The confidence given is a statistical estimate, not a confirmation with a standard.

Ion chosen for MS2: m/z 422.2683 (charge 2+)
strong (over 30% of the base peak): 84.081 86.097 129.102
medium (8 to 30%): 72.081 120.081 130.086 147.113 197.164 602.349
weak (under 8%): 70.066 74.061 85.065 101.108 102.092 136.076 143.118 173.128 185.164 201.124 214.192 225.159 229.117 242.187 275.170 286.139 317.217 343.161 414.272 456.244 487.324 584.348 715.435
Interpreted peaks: 147.113 y(1) +K; 317.217 y(3) +GI; 487.324 y(5) +GL; 602.349 y(6) +D; 715.435 y(7) +I; 242.187 b(2) +KI; 129.102 y(1)-H2O; 130.086 y(1)-NH3; 225.159 b(2)-NH3; 101.108 a(1); 214.192 a(2); 286.139 int IDG; 343.161 int DGLG; 84.081 immonium K-NH3; 86.097 immonium L/I
Proposed peptides:
  KIDGLGIK: 0.99
Elemental formula: C38H70N10O11
Monoisotopic mass: 842.5226 Da
Precursor error: -0.6 ppm
Explained intensity: 78%
Bond coverage: 5 of 7
Protein: Peptidase B (pepB, P58473)
Location: 50-57
Species: Escherichia coli
Observed mass: 842.522 Da
Order not shown by the fragments: G4-L5, G6-I7

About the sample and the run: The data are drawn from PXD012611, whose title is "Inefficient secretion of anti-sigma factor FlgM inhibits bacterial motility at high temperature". The sample derives from Escherichia coli. Sample details: run type: fraction series; material: cells; pool: peptides of all growth temperatures (37°C and 42°C); extract: high pH reversed-phase peptide fraction. The peptides result from digestion with trypsin. Measurements were performed with Q Exactive as the instrument.